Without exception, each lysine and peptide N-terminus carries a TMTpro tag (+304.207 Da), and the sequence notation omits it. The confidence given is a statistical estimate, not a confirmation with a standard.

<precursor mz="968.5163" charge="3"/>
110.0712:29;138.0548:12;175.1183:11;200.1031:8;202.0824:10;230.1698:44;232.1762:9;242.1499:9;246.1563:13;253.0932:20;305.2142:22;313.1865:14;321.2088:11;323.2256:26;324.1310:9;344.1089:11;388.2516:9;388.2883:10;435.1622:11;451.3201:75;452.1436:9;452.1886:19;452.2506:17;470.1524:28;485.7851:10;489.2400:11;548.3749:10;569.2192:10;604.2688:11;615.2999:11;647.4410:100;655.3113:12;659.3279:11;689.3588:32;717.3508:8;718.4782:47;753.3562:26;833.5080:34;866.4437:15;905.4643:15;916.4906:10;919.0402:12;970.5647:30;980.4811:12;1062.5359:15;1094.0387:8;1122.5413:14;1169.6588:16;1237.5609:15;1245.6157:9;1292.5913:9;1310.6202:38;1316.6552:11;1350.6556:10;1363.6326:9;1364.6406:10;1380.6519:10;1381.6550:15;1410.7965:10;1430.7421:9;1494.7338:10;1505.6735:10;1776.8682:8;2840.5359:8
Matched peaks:
m/z 451.32: y(1) +K
m/z 647.44: y(3) +PV
m/z 718.48: y(4) +A
m/z 833.51: y(5) +D
m/z 970.56: y(6) +H
m/z 485.79: y(6)^2
m/z 1169.66: y(8) +AQ
m/z 1410.80: y(10) +QI
m/z 452.25: b(1) +M(+15.99)
m/z 753.36: b(3) +WD
m/z 866.44: b(4) +L
m/z 980.48: b(5) +N
m/z 1380.65: b(9)
m/z 689.36: b(3)-CH4SO
m/z 916.49: b(5)-CH4SO
m/z 1245.62: b(8)-CH4SO
m/z 1292.59: b(8)-NH3
m/z 1316.66: b(9)-CH4SO
m/z 1363.63: b(9)-NH3
m/z 200.10: internal-QA
m/z 202.08: internal-NS
m/z 242.15: internal-IQ
m/z 253.09: internal-HD
m/z 313.19: internal-QAI
m/z 324.13: internal-HDA
m/z 452.19: internal-AQHD
m/z 110.07: immonium H
m/z 305.21: whole tag
m/z 1364.64: b(9)-NH3 iso1
m/z 1381.66: b(9) iso1
Call: M(+15.99)WDLNSNQAIQIAQHDAPVK
Confidence: 99%
Modifications: oxidation on M1; Calculated monoisotopic mass: 2902.5257 Da; Mass error: +0.5 ppm; Explained intensity: 58%; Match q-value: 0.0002; Observed mass: 2902.527 Da; Stretches of unproven order: W2-D3, S6-A9, Q11-I12, A13-Q14, P18-V19

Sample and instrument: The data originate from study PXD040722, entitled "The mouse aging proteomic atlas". The sample comes from Mus musculus. The sample: strain: C57BL/6J; genotype: wild type; mixed in run: ages 6, 15, 24 and 30 months. The protein sample was treated with trypsin for digestion. Acquisition was done on Orbitrap Fusion Lumos.